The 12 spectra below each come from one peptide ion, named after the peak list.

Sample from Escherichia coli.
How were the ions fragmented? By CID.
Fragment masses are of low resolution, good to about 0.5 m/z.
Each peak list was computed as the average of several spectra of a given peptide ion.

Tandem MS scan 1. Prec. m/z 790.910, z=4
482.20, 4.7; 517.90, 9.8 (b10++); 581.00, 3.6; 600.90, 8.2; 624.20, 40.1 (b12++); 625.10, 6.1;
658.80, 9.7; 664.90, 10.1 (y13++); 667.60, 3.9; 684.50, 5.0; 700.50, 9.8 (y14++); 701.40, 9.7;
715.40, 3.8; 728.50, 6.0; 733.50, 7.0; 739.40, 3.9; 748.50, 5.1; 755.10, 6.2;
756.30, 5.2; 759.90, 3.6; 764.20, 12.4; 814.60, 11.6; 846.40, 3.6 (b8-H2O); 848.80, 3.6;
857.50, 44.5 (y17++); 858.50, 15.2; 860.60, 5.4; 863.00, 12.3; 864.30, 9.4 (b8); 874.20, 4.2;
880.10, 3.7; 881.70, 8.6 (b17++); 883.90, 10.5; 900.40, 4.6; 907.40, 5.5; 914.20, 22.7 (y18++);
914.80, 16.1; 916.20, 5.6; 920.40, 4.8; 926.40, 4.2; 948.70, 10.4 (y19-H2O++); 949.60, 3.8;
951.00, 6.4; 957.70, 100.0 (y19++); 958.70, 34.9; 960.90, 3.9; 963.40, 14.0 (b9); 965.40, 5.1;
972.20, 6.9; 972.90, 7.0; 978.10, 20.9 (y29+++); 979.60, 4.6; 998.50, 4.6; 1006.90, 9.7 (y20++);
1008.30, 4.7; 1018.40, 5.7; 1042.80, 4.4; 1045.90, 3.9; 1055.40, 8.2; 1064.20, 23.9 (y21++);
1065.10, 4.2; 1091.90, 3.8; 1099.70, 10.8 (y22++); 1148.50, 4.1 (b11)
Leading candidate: TQFM[Oxidation]GPEGVANVSLSNIAGESAEGLLVTKPK
Confidence: 90%
Modifications: oxidation on M4
Residues the ladder does not order: T1-Q2, F3-G8, S15-I17, G19-K31

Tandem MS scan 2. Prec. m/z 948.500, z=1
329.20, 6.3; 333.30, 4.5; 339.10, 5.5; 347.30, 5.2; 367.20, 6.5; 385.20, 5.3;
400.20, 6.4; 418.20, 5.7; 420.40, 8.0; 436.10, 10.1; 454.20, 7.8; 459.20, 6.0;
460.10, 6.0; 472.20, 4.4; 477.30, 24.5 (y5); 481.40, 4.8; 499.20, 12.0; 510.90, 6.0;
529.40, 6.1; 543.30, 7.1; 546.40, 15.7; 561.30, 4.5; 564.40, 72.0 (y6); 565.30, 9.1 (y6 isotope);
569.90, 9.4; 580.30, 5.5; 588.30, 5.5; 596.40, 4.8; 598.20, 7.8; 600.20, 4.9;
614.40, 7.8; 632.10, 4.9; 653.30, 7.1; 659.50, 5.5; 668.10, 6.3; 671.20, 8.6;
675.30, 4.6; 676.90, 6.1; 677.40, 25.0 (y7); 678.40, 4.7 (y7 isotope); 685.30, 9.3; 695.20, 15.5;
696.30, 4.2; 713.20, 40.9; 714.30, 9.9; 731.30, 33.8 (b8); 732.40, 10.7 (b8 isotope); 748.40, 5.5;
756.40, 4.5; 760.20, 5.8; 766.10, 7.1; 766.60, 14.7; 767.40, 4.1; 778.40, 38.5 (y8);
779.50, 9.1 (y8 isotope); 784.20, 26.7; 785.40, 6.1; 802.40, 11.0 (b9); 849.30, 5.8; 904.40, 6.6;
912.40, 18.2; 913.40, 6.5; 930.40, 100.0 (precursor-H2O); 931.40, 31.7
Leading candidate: VATISGSDAK
Confidence: 99%
Modifications: none
Residues the ladder does not order: V1-A2, G6-D8

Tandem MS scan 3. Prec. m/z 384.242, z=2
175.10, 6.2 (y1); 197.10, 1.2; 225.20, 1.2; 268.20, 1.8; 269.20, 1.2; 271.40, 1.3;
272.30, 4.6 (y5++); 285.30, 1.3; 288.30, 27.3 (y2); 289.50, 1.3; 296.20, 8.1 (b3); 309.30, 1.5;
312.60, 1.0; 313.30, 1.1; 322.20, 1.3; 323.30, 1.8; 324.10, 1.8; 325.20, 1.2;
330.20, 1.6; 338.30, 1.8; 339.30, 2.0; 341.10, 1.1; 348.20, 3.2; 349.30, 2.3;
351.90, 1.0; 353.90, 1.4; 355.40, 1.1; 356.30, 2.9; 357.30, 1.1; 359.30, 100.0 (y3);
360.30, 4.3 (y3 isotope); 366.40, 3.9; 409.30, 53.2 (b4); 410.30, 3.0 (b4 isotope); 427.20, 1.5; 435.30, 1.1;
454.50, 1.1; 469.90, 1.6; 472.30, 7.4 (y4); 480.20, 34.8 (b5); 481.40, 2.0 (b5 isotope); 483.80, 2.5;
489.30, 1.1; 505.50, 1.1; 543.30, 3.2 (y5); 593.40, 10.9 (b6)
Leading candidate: Q[Gln->pyro-Glu]IALALR
Confidence: 98%
Modifications: cyclisation to pyroglutamate on Q1
Residues the ladder does not order: Q1-I2

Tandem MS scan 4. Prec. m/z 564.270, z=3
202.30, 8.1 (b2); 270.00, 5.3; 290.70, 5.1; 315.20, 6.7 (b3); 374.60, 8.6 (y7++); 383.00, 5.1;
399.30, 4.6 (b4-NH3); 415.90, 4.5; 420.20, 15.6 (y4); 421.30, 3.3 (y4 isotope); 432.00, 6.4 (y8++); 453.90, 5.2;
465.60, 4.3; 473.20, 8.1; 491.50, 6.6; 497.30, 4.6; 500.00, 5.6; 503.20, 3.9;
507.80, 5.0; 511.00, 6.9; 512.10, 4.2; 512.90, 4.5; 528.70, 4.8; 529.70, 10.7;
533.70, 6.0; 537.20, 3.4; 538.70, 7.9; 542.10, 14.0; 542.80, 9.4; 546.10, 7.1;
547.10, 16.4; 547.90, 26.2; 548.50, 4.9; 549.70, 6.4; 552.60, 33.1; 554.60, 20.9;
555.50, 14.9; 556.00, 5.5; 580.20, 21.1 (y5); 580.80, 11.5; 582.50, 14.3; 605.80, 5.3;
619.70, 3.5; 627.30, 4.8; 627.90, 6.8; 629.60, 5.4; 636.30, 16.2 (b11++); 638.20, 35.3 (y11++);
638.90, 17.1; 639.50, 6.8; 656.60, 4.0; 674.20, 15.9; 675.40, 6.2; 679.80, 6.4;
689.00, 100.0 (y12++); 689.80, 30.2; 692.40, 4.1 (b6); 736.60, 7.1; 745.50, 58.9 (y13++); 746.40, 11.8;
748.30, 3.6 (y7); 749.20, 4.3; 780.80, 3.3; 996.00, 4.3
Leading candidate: SNITIYHNPAC[Carbamidomethyl]GTSR
Confidence: 99%
Modifications: carbamidomethylation on C11
Residues the ladder does not order: S1-N2, I5-Y6, P9-A10, G12-R15

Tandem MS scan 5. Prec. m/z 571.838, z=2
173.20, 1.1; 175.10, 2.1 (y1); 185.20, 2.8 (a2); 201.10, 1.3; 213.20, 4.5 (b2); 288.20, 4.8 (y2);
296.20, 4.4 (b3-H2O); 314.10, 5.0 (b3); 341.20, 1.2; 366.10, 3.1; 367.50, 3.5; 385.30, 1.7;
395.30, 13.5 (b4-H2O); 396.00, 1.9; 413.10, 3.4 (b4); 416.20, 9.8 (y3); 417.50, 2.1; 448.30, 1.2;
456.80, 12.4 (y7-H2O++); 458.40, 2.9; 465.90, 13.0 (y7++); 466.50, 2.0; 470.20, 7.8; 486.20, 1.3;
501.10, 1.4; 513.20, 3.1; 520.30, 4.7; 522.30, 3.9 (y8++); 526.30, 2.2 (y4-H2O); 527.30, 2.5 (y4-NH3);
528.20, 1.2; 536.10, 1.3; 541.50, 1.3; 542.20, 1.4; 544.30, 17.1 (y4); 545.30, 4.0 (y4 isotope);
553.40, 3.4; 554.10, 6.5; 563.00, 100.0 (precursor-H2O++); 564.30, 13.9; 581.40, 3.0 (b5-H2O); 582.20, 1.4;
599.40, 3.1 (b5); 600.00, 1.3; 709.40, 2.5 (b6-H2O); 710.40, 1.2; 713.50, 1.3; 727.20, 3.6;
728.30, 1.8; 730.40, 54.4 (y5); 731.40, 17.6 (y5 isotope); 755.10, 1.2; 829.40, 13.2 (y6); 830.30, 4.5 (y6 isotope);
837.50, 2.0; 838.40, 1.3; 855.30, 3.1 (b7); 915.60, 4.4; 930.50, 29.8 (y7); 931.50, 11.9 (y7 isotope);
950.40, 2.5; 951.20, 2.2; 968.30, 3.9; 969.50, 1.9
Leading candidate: VLTVWQQLR
Confidence: 99%
Modifications: none
Residues the ladder does not order: none

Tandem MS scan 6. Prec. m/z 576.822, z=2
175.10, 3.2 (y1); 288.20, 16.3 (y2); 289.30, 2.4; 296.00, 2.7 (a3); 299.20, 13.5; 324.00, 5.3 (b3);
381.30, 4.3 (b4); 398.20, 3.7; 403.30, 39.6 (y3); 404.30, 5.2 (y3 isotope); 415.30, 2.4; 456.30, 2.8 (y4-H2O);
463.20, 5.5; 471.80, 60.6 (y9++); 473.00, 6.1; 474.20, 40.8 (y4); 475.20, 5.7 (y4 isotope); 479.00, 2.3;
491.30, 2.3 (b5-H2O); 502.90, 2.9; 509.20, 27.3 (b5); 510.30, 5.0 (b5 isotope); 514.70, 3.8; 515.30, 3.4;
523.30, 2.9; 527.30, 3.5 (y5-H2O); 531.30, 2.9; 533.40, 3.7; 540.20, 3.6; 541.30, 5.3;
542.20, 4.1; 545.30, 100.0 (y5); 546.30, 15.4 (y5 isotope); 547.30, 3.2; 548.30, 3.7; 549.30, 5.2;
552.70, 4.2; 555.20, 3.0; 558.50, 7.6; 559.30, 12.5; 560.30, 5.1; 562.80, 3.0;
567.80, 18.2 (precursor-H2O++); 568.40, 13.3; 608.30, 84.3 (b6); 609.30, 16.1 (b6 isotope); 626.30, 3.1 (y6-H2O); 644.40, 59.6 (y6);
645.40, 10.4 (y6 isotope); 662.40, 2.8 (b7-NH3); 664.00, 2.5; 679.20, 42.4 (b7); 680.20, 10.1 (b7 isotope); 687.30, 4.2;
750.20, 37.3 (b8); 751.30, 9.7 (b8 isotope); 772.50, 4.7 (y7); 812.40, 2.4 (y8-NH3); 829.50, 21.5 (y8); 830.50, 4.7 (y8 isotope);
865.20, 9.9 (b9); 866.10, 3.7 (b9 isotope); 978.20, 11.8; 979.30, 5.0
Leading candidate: Q[Gln->pyro-Glu]VIGQVAADLR
Confidence: 99%
Modifications: cyclisation to pyroglutamate on Q1
Residues the ladder does not order: Q1-V2

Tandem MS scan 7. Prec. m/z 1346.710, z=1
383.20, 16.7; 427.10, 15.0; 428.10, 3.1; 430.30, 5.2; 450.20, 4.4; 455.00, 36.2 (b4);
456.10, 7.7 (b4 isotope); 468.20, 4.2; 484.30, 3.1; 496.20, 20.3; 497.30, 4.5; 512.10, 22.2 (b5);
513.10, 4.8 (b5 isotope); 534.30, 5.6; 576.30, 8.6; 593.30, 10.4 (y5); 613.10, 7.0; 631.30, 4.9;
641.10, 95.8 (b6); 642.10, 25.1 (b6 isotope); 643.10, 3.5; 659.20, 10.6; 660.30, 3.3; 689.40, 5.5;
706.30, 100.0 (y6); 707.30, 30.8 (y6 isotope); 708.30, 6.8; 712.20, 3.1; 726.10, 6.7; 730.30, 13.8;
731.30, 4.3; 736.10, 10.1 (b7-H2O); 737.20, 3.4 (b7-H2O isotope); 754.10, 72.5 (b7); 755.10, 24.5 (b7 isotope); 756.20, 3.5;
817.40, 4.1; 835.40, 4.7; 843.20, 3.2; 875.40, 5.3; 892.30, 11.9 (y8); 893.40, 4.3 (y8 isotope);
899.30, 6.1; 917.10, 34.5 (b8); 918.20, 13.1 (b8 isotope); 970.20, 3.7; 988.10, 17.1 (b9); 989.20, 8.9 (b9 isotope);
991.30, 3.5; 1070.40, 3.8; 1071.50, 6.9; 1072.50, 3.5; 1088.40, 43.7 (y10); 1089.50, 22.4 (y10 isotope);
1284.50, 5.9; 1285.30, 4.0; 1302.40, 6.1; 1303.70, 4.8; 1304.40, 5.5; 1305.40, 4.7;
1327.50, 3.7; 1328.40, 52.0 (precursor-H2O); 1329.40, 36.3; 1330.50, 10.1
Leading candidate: Q[Gln->pyro-Glu]FPVGEIYALAR
Confidence: 99%
Modifications: cyclisation to pyroglutamate on Q1
Residues the ladder does not order: Q1-F2, P3-V4, L10-R12

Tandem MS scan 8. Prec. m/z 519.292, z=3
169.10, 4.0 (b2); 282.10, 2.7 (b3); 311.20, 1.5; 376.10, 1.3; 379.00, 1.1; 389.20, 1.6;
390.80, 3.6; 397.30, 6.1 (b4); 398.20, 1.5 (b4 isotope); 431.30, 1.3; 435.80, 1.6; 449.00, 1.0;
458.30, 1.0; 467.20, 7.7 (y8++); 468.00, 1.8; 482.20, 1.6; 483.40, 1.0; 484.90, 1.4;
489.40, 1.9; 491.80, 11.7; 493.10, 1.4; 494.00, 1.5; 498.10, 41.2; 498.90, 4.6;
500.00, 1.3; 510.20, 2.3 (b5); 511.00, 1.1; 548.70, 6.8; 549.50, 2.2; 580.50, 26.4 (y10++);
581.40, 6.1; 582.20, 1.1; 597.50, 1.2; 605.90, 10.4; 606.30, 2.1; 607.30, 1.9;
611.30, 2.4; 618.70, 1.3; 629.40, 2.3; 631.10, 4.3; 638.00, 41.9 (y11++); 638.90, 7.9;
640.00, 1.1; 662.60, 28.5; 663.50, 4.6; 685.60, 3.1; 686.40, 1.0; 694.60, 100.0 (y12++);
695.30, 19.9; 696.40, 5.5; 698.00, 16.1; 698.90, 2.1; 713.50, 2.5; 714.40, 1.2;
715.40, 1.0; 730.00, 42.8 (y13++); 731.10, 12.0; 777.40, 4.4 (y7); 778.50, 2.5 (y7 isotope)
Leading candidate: PALDLIRPSVTAM[Oxidation]R
Confidence: 99%
Modifications: oxidation on M13
Residues the ladder does not order: P8-R14

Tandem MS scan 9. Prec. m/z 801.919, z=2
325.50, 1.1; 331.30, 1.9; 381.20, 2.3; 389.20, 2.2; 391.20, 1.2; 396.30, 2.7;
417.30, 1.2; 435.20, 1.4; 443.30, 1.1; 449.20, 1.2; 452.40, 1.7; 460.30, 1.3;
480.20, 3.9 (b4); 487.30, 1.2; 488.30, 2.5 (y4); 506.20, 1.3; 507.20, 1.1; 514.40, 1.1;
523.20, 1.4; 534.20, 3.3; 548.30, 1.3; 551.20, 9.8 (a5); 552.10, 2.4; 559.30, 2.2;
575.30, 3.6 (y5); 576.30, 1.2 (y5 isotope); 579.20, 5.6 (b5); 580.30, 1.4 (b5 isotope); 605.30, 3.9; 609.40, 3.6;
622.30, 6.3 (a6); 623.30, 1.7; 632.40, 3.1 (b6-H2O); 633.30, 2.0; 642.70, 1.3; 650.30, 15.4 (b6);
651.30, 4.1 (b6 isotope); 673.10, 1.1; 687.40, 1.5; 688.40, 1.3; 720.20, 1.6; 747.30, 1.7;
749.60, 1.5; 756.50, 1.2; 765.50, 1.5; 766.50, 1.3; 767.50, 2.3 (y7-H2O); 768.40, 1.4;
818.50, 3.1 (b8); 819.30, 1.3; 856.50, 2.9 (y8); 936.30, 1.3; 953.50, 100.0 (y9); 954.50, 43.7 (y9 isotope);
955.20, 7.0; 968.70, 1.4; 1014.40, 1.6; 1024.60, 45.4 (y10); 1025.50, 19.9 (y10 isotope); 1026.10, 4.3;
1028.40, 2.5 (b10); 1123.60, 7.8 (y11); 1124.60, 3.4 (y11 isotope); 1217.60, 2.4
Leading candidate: VGYC[Carbamidomethyl]VAPAPISAEIR
Confidence: 99%
Modifications: carbamidomethylation on C4
Residues the ladder does not order: V1-C4, P9-I10, A12-R15

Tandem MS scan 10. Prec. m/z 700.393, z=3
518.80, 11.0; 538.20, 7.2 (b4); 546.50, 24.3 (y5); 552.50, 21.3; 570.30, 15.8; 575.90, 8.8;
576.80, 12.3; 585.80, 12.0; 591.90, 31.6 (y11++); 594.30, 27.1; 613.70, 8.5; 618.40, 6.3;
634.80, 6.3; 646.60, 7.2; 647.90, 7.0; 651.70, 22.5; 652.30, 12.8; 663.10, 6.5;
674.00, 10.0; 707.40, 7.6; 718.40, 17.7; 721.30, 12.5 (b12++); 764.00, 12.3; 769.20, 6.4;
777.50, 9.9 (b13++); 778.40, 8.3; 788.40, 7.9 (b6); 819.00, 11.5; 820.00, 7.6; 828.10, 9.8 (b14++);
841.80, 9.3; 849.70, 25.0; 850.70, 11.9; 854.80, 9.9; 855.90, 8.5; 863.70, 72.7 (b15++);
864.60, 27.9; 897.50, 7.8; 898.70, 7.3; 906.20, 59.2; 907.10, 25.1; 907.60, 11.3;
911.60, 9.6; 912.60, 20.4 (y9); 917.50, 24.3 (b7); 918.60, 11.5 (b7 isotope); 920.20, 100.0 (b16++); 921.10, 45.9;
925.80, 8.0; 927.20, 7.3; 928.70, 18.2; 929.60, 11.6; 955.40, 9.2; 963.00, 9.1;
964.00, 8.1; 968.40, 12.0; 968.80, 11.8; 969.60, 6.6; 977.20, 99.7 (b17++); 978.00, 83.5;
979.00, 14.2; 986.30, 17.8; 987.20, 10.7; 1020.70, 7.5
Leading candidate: RLMHIHENRPGVLTALNK
Confidence: 99%
Modifications: none
Residues the ladder does not order: R1-H4, I5-H6, N8-R9, P10-V12

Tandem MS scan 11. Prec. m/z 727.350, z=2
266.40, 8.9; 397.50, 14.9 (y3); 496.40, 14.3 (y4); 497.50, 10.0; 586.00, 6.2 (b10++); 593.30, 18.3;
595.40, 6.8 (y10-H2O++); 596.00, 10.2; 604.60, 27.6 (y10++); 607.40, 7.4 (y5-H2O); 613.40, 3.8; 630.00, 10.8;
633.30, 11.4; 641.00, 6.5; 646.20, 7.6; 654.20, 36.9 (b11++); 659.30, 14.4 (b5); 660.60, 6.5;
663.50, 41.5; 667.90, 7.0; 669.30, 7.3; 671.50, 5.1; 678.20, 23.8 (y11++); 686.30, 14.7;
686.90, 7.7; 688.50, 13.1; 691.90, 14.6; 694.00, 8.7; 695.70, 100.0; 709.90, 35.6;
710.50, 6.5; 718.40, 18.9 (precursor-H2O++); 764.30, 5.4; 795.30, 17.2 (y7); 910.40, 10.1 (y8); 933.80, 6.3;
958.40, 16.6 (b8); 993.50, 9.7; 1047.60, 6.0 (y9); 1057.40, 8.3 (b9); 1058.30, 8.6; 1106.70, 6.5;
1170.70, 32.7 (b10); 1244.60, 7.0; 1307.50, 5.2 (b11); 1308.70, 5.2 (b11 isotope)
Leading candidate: VM[Oxidation]C[Carbamidomethyl]HDAVEVLHK
Confidence: 99%
Modifications: oxidation on M2 and carbamidomethylation on C3
Residues the ladder does not order: A6-E8

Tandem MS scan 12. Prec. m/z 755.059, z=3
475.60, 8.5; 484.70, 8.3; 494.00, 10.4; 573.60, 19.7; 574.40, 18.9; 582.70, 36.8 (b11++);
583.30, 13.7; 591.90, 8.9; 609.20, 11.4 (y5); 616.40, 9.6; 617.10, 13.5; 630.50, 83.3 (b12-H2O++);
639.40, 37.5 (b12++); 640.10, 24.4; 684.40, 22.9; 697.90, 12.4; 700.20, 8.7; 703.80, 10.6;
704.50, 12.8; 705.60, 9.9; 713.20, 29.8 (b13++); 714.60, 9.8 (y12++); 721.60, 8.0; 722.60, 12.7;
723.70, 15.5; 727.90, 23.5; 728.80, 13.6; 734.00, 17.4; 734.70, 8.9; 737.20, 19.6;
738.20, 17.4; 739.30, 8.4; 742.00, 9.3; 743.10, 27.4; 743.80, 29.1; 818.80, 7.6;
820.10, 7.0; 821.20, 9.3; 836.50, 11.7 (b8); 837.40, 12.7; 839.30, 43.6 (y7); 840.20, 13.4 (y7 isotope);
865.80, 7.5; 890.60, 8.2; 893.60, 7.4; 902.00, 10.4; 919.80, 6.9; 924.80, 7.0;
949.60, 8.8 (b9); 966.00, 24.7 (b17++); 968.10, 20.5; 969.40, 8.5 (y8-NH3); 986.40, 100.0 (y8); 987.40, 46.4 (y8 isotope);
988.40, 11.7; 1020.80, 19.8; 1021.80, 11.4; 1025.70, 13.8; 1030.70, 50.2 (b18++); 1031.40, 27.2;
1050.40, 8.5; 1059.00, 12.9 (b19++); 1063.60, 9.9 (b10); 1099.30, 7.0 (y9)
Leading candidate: VALRPLADINTIFTEM[Oxidation]EEGK
Confidence: 99%
Modifications: oxidation on M16
Residues the ladder does not order: V1-D8, T14-E15, M16-E17